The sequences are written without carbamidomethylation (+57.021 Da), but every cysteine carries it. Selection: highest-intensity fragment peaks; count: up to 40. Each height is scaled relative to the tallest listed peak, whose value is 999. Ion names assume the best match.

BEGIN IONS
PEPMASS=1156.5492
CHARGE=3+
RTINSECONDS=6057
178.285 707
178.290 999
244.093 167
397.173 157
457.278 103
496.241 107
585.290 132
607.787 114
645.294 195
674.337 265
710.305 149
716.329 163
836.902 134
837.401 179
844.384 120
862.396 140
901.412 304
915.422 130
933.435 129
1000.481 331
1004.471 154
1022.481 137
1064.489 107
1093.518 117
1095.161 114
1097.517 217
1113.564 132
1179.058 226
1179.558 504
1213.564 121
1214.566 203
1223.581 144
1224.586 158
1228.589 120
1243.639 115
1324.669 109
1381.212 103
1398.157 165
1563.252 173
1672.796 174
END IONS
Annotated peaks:
ion	m/z
y7	674.337
y8	837.401
y10	1022.481
y11	1093.518
b6	645.294
b7	716.329
b9	901.412
b10	1000.481
b11	1113.564
b12	1228.589
y10-18	1004.471
int(PSETVA)	585.290
Proposed peptides:
1. AEVMDVANAVLDGTDAVMLSAETAAGQYPSETVAA (90%)
Formula: C146H235N37O56S2 | Monoisotopic mass: 3466.6120 Da | Precursor error: +4.0 ppm | Backbone bonds with an ion: 10 of 34 | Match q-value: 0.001 | From protein: Pyruvate kinase II (pykA, P21599) | Protein's organism: Escherichia coli | Precursor neutral mass: 3466.626 Da | Order not fixed by the main ion series: A1-V6, N8-A9, G13-A24, G26-Q27, P29-A35

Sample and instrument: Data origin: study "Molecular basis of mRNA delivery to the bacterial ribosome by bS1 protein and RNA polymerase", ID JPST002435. Taxon: Escherichia coli. Conditions of this sample: fraction: peptide SEC fraction 5. The sample was digested using trypsin. The mass spectrometer used was Orbitrap Fusion Lumos, with HCD as the fragmentation method.